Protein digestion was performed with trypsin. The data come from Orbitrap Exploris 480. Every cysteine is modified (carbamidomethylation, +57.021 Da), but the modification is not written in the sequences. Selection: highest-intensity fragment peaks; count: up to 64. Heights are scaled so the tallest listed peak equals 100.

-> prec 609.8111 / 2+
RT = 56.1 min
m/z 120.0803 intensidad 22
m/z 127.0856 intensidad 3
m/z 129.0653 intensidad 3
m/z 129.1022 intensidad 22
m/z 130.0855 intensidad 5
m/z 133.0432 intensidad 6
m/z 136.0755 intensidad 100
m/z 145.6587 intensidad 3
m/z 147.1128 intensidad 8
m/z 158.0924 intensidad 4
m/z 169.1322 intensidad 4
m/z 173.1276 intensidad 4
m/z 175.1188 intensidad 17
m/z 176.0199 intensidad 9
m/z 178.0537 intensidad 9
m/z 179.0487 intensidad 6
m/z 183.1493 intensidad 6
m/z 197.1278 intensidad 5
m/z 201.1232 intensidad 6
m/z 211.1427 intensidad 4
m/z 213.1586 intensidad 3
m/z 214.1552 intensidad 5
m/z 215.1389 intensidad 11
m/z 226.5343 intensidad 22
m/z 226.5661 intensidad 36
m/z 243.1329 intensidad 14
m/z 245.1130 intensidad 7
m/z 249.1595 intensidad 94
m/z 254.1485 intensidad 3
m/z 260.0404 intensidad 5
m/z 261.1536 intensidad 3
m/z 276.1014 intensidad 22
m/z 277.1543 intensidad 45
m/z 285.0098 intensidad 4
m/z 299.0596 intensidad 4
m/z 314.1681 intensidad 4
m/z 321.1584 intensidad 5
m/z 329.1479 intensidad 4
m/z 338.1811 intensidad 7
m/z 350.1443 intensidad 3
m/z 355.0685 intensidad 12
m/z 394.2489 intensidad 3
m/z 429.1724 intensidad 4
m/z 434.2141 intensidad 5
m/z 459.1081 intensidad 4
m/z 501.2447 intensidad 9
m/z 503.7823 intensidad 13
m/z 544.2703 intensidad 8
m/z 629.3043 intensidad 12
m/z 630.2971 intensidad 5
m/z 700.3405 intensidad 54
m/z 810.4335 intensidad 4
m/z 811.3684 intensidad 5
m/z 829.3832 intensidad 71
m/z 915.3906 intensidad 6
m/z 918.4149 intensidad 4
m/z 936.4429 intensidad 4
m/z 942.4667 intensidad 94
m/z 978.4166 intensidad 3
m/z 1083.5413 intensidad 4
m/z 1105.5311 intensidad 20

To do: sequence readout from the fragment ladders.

The precursor, m/z 609.8111 with charge state 2+, has neutral mass 1217.608 Da.

Take water plus a proton (19.018) as the start and read the y series from the C-terminus:
y1 175.1188: +156.1010 = R
y2 338.1811: +163.0623 = Y
y3 501.2447: +163.0636 = Y
y4 629.3043: +128.0596 = Q
y5 700.3405: +71.0362 = A
y6 829.3832: +129.0427 = E
y7 942.4667: +113.0835 = L/I
y8 1105.5311: +163.0644 = Y
From the end of the y ladder to the whole peptide (MH+): 113.08 = L/I

matched_peptide = LYIEAQYYR; calculated_mass = 1217.608 Da. The masses do not tell L from I, so that choice is not read from the ladders.

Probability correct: 0.99
Labelled peaks:
136.0755	Imm-Y
158.0924	y1-NH3+
175.1188	y1+
215.1389	internal IE-CO
243.1329	internal IE
249.1595	a2+
277.1543	b2+
314.1681	internal IEA
321.1584	y2-NH3+
329.1479	internal EAQ
338.1811	y2+
501.2447	y3+
629.3043	y4+
700.3405	y5+
811.3684	y6-H2O+
829.3832	y6+
942.4667	y7+
1105.5311	y8+